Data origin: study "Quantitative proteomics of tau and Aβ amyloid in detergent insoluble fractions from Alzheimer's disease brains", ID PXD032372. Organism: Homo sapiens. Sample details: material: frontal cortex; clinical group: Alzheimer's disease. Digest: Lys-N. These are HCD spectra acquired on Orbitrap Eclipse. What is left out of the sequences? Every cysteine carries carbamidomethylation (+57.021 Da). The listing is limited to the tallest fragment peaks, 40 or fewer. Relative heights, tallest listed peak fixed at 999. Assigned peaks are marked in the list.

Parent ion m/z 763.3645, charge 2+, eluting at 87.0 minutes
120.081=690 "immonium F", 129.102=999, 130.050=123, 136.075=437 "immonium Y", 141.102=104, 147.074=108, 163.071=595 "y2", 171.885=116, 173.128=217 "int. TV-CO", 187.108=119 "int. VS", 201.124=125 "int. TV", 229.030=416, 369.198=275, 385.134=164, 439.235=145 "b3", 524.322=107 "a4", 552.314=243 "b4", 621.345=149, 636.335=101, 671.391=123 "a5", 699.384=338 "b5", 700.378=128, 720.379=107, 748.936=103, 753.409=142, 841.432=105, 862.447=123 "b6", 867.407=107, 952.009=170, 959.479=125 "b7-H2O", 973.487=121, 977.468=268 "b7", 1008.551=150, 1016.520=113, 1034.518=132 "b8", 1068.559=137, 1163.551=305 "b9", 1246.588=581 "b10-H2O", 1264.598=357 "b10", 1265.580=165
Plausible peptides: {"KYFLFYDGETVSG": "confident"}
PTMs: none
Molecular formula: C73H100N14O22
Error: +0.5 ppm
Intensity explained: 55%
Bond coverage: 9 of 12
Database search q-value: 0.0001
Precursor neutral mass: 1524.714 Da
Stretches of unproven order: K1-F3, S12-G13